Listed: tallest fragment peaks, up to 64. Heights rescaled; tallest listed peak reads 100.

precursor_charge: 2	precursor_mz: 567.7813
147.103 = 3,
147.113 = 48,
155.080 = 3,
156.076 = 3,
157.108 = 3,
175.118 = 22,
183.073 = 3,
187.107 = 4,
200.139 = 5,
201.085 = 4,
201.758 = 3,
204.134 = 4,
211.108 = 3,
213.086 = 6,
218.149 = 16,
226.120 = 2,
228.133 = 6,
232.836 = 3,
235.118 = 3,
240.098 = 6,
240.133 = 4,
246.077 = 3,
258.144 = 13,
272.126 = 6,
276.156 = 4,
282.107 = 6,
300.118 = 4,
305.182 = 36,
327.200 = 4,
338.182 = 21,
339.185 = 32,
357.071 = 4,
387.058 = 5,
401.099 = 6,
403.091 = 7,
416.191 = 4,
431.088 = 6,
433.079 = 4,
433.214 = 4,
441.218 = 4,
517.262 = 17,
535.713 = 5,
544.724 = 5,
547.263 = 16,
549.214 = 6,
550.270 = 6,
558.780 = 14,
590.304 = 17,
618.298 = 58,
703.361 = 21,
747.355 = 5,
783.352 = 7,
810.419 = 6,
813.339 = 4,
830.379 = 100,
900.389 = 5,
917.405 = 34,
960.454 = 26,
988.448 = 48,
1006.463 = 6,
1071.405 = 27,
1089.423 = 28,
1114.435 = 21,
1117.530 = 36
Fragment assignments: {"y1": 147.113, "y2-H2O": 200.139, "int PD": 213.086, "y2": 218.149, "int PDS-H2O": 282.107, "int PDS": 300.118, "y3": 305.182, "y8++": 416.191, "b3": 433.214, "y5": 517.262, "b4": 547.263, "parent-H2O++": 558.780, "a5": 590.304, "b5": 618.298, "b7": 830.379, "b8-NH3": 900.389, "b8": 917.405, "a9": 960.454, "b9": 988.448}
Ranking:
1. RFENAPDSAK: very high
Monoisotopic mass: 1133.5465 Da
Error: +1.3 ppm
Share of listed intensity explained: 55%
Cleavages seen: 7 of 9
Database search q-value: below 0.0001
Source protein: ELKS/Rab6-interacting/CAST family member 1 (ERC1, Q8IUD2)
Location: 367-376
Species: Homo sapiens
Precursor neutral mass: 1133.548 Da
Order not fixed by the main ion series: R1-F2, P6-D7

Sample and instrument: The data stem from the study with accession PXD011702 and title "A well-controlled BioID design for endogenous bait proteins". Sample organism: Homo sapiens. Recorded for this sample: strain: HCT116; material: cells; treatment: doxorubicin and biotin; dose: doxorubicin 1 µM; biotin 50 µM; time: 24 h; medium: McCoy's 5A with dialyzed FBS; extract: streptavidin enrichment of biotinylated proteins. Protein digestion was performed with trypsin. Tandem mass spectra were obtained on Q Exactive. These are deconvoluted peaks, so an ion of higher charge, the precursor included, can appear at its 1+ m/z.